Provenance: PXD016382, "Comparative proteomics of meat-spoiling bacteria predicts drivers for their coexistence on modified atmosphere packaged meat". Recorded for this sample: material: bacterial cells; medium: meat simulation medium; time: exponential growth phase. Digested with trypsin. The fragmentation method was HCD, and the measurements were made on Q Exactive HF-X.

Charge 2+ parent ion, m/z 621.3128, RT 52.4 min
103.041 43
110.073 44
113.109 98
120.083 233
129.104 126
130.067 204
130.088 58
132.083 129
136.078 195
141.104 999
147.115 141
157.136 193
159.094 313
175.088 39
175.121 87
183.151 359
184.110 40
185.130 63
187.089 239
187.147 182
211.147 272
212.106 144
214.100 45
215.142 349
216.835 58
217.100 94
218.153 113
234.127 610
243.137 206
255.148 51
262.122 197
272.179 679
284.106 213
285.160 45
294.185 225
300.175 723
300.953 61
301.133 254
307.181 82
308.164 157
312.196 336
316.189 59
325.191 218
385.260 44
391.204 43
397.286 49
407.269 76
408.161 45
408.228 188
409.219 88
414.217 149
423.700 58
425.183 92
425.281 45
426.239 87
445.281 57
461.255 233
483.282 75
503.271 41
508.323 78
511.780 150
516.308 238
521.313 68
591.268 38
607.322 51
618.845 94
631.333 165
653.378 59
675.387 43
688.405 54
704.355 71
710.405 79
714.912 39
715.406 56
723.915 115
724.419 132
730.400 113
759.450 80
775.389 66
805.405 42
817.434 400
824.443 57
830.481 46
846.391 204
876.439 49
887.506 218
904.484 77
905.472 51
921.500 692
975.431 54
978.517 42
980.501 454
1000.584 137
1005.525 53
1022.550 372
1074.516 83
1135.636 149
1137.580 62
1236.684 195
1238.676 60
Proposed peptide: NFYSVDMLPR
Match confidence: almost certain
Modifications: none; Mass error: +16.1 ppm; Share of listed intensity explained: 18%; Species: Leuconostoc gasicomitatum; Neutral mass: 1240.611 Da
Annotated peaks: 175.121 (y1), 385.260 (y3), 631.333 (y5), 730.400 (y6), 817.434 (y7), 409.219 (y7²⁺), 980.501 (y8), 262.122 (b2), 425.183 (b3), 255.148 (y2-NH3), 408.161 (b3-NH3), 234.127 (a2), 120.083 (imm. F), 136.078 (imm. Y)
Likely also present: IWNPLTITPNGHANLAK (3+, m/z 620.68): 147.115 (y1), 218.153 (y2), 300.175 (b2), 414.217 (b3), 445.281 (y4), 653.378 (y6), 710.405 (y7), 824.443 (y8), 921.500 (y9), 1022.550 (y10), 1135.636 (y11), 1236.684 (y12)